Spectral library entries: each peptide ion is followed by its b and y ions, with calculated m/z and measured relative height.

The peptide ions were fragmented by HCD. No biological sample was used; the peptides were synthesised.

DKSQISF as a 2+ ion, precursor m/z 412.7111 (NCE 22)
166.086[1000] y1
230.114[10] b4 2+
244.129[81] b2
253.118[970] y2
286.656[43] b5 2+
330.172[375] b6 2+
331.161[35] b3
366.202[62] y3
459.220[268] b4
494.261[5] y4
572.304[578] b5
581.293[29] y5
659.336[356] b6
709.388[3] y6

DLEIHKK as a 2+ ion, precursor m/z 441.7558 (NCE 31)
147.113[826] y1
229.118[704] b2
275.208[365] y2
358.161[229] b3
384.242[289] y6 2+
412.267[463] y3
525.351[504] y4
608.304[93] b5
654.393[1000] y5

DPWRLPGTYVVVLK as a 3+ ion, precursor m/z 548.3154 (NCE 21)
147.113[50] y1
213.087[159] b2
278.137[94] b4 2+
334.679[128] b5 2+
360.736[102] y6 2+
383.206[134] b6 2+
411.260[37] y7 2+
411.716[113] b7 2+
458.334[231] y4
462.240[274] b8 2+
488.297[456] y9 2+
543.772[147] b9 2+
544.839[39] y10 2+
555.267[184] b4
557.402[328] y5
593.306[115] b10 2+
622.890[277] y11 2+
642.840[51] b11 2+
668.352[322] b5
692.375[95] b12 2+
715.930[1000] y12 2+
720.465[281] y6
821.513[91] y7
822.426[56] b7
878.535[144] y8
923.473[101] b8
975.587[197] y9

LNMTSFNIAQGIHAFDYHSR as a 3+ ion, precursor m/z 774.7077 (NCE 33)
175.119[241] y1
228.134[1000] b2
262.151[81] y2
359.175[116] b3
399.210[77] y3
448.206[48] y7 2+
516.736[206] y8 2+
562.273[442] y4
573.278[42] y9 2+
677.300[153] y5
694.323[36] b6
701.337[287] y12 2+
757.879[123] y13 2+
814.900[184] y14 2+
824.369[213] y6
888.434[162] y15 2+
895.406[362] y7
931.950[257] y16 2+
982.474[219] y17 2+
1032.465[458] y8
1047.994[90] y18 2+
1145.549[99] y9
1202.570[374] y10
1330.629[195] y11
1401.666[166] y12

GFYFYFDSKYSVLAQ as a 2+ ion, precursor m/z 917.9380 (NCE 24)
147.076[1000] y1
205.097[80] b2
218.114[916] y2
331.198[348] y3
368.160[572] b3
430.266[62] y4
515.229[230] b4
517.298[38] y5
678.292[163] b5
680.361[56] y6
703.309[72] b11 2+
734.361[26] y12 2+
752.843[84] b12 2+
808.456[73] y7
809.385[92] b13 2+
825.361[105] b6
844.903[92] b14 2+
895.488[123] y8
1010.515[221] y9
1027.420[51] b8
1155.515[54] b9
1157.584[381] y10
1318.578[85] b10
1320.647[257] y11
1405.610[128] b11
1467.715[110] y12
1504.678[290] b12
1617.762[231] b13
1688.800[182] b14

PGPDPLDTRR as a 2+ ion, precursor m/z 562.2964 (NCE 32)
155.081[69] b2
175.119[207] y1
252.134[22] b3
331.220[7] y2
367.161[553] b4
379.219[1000] y6 2+
432.268[120] y3
436.733[30] y7 2+
485.259[127] y8 2+
513.770[139] y9 2+
547.295[30] y4
577.298[8] b6
660.379[11] y5
692.325[83] b7
757.432[349] y6
872.458[9] y7
949.474[42] b9
1026.533[8] y9

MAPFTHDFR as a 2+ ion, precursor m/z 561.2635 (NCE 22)
175.119[76] y1
203.085[70] b2
322.187[165] y2
343.160[28] b6 2+
437.214[26] y3
460.225[1000] y7 2+
495.743[69] y8 2+
574.273[36] y4
675.321[47] y5
800.340[93] b7
822.389[48] y6
919.442[106] y7

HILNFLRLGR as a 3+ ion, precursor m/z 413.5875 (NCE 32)
175.119[87] y1
232.140[33] y2
251.150[132] b2
307.708[10] y5 2+
345.224[72] y3
364.234[12] b3
381.243[37] y6 2+
438.264[96] y7 2+
447.769[6] b7 2+
478.277[44] b4
494.806[1000] y8 2+
501.326[7] y4
551.348[761] y9 2+
614.410[9] y5
625.346[25] b5
761.478[11] y6
875.521[16] y7
988.605[4] y8

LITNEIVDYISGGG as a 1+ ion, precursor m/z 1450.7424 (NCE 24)
571.309[227] b5
668.289[29] y7
684.393[260] b6
767.357[149] y8
783.461[354] b7
880.441[101] y9
898.488[412] b8
1009.484[29] y10
1061.551[1000] b9
1123.527[28] y11
1174.635[795] b10
1224.574[68] y12
1261.667[270] b11
1318.689[115] b12
1337.658[26] y13
1375.710[119] b13

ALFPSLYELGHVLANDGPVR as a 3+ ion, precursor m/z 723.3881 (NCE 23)
175.119[9] y1
185.128[172] b2
332.197[157] b3
428.262[38] y4
429.250[7] b4
624.346[7] y12 2+
664.356[19] b12 2+
728.369[30] y7
770.399[50] y14 2+
826.941[11] y15 2+
841.453[25] y8
870.457[58] y16 2+
870.951[40] b16 2+
918.984[1000] y17 2+
992.518[318] y18 2+

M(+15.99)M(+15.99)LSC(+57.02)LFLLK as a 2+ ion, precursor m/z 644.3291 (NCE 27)
147.113[230] y1
260.197[258] y2
295.078[506] b2
373.281[188] y3
408.162[176] b3
495.194[53] b4
520.349[152] y4
570.811[69] y9 2+
633.433[105] y5
655.225[22] b5
768.309[72] b6
793.464[215] y6
880.496[1000] y7
915.377[115] b7
993.580[796] y8
1028.461[84] b8
1140.616[84] y9
1141.545[46] b9